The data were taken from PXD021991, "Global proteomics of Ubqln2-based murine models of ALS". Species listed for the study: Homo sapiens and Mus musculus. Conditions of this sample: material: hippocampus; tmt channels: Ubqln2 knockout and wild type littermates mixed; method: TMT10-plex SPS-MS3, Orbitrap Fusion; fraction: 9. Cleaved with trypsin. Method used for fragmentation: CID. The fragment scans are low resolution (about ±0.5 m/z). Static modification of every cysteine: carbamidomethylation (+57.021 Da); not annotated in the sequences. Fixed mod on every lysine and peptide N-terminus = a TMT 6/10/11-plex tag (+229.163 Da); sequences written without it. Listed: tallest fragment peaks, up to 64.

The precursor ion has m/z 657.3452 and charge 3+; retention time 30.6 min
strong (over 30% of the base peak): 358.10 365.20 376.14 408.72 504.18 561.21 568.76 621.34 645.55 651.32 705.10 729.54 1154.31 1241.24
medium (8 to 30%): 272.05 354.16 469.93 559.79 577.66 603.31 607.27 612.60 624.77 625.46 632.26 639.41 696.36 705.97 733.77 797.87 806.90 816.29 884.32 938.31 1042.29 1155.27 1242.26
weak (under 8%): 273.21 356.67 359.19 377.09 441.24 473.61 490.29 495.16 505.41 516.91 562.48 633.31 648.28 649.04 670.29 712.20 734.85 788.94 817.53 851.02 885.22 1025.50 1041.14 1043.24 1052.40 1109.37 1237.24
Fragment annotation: y1 = 376.14, y2 = 504.18, y3 = 561.21, y4 = 632.26, y5^2 = 365.20, y6 = 816.29, y6^2 = 408.72, y7^2 = 473.61, y8^2 = 516.91, y14^2 = 806.90, b1 = 358.10, b7 = 938.31, b7^2 = 469.93, b8 = 1025.50, b9 = 1154.31, b9^2 = 577.66, b10^2 = 621.34, b12^2 = 705.10, b13^2 = 733.77, y5-17 = 712.20, b9-18^2 = 568.76, b12-18^2 = 696.36, b14-18^2 = 788.94, b14^2 or y14-18^2 = 797.87, parent-18^3 = 651.32, y1 iso1 = 377.09, y4 iso1 = 633.31, b9 iso1 = 1155.27
Proposed sequence: QPPPSDSSESPAGQK
Reliability: firm
Could also be: none
PTMs: only the fixed ones; Monoisotopic mass: 1969.0158 Da; Mass error: -1.0 ppm; Explained intensity: 61%; Backbone bonds with an ion: 9 of 14